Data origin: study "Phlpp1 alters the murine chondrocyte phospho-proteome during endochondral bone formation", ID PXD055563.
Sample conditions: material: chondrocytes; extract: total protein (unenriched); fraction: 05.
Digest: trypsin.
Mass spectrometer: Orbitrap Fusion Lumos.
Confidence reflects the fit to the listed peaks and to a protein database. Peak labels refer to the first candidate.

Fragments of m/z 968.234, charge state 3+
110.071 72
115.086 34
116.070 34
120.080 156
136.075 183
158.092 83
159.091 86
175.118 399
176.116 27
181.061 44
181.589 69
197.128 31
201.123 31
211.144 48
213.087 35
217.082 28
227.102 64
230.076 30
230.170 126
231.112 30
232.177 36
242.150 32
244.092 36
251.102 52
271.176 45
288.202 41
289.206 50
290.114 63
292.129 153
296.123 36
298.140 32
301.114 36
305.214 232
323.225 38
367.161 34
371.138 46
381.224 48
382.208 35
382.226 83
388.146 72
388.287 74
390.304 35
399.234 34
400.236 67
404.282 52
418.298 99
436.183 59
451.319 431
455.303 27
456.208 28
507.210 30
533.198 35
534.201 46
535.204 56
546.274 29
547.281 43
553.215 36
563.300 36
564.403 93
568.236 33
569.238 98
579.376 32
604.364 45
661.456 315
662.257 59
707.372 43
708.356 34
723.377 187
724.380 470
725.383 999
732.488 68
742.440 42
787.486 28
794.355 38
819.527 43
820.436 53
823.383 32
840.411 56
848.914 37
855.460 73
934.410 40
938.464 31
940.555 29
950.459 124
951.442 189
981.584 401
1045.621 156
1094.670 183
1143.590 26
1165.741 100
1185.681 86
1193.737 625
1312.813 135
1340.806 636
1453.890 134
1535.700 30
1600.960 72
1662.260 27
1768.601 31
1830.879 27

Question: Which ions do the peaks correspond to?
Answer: y1 (451.319), y2 (564.403), y3 (661.456), y4 (732.488), y5 (819.527), y7 (1045.621), b3 (981.584), b4 (1094.670), b5 (1193.737), b6 (1340.806), b7 (1453.890), b8 (1600.960), a5 (1165.741), a6 (1312.813), int APE (298.140), F immonium (120.080), W immonium (159.091), cleaved tag (305.214)

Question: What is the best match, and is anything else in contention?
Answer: (tmtpro)-K(tmtpro)EDLVFIFWAPESAPLK(tmtpro)
Reliability: 0.99

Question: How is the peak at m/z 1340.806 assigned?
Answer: At m/z 1340.806: b6, corresponding to the first 6 residues (KEDLVF), charge 1+.